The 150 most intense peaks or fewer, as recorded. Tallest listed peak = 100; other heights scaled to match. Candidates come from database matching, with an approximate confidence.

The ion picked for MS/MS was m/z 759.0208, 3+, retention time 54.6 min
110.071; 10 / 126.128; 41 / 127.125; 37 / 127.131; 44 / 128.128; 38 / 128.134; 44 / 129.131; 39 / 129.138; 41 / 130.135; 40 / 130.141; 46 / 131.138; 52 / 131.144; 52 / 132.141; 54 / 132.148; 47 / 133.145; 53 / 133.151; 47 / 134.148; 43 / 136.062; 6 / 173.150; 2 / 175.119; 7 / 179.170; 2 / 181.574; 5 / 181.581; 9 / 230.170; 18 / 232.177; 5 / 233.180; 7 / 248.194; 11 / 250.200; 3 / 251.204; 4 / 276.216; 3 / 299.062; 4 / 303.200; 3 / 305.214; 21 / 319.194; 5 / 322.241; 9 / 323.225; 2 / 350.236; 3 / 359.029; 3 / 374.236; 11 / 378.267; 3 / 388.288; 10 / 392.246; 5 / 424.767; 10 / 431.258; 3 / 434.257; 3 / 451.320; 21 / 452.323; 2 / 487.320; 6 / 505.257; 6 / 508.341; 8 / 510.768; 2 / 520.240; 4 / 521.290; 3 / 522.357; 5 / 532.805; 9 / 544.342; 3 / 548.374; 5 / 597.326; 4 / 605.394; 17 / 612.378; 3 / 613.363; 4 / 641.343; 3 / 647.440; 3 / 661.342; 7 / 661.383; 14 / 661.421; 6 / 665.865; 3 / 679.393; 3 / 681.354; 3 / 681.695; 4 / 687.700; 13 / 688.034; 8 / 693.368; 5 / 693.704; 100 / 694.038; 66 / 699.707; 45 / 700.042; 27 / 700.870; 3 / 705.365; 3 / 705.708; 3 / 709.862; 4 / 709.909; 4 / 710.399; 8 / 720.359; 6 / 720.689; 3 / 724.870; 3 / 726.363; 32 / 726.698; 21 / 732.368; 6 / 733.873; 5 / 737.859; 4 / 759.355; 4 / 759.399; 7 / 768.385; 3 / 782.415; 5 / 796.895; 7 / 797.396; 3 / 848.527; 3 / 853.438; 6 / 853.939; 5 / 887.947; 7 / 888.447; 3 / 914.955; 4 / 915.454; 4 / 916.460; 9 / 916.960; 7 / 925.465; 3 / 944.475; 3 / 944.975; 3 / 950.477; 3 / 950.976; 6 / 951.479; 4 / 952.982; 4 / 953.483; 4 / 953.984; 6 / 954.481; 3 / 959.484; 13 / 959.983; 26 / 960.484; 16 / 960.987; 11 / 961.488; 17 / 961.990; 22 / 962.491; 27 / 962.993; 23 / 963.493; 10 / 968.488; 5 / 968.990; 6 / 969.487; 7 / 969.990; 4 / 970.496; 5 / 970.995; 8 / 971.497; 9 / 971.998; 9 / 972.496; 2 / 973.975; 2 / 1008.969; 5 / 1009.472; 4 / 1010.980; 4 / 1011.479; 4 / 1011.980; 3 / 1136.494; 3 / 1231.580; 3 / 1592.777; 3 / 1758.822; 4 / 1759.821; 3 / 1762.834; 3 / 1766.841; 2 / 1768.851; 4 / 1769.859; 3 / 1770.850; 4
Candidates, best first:
* (+304.21)-S(+79.97)LGS(+79.97)GESESESRPGK(+304.21) (80%)
* (+304.21)-S(+79.97)LGSGES(+79.97)ESESRPGK(+304.21) (15%)
Source protein: Regulator of G-protein signaling 14 (Rgs14, P97492)
Protein positions: 289-303
Neutral mass: 2274.041 Da
Peak assignments, taking the likeliest candidate:
ion	m/z
tag reporter	126.128
tag reporter	127.125
tag reporter	127.131
tag reporter	128.128
tag reporter	128.134
tag reporter	129.131
tag reporter	129.138
tag reporter	130.135
tag reporter	130.141
tag reporter	131.138
tag reporter	131.144
tag reporter	132.141
tag reporter	132.148
tag reporter	133.145
tag reporter	133.151
tag reporter	134.148
y3 2+	303.200
tag ion	305.214
y5 2+	424.767
y1	451.320
y1 M+1	452.323
b2-H3PO4	487.320
y2	508.341
y7 2+	532.805
b3-H3PO4	544.342
y8 2+	597.326
y3	605.394
y10 2+	705.365
y11-H2O 2+	724.870
precursor-H3PO4 3+	726.363
precursor-H3PO4 3+ M+1	726.698
y11 2+	733.873
y12-H3PO4 2+	768.385
y13-H3PO4 2+	796.895
y13-H3PO4 2+ M+1	797.396
y5	848.527
y14-H3PO4 2+	853.438
y14-H3PO4 2+ M+1	853.939
y13-H3PO4	1592.777

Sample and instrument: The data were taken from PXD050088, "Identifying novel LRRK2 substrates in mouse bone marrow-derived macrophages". The biological material was derived from Mus musculus. Conditions of this sample: material: bone marrow-derived macrophages. The peptides result from digestion with trypsin. Instrument used: Orbitrap Eclipse. Fragmentation used: HCD.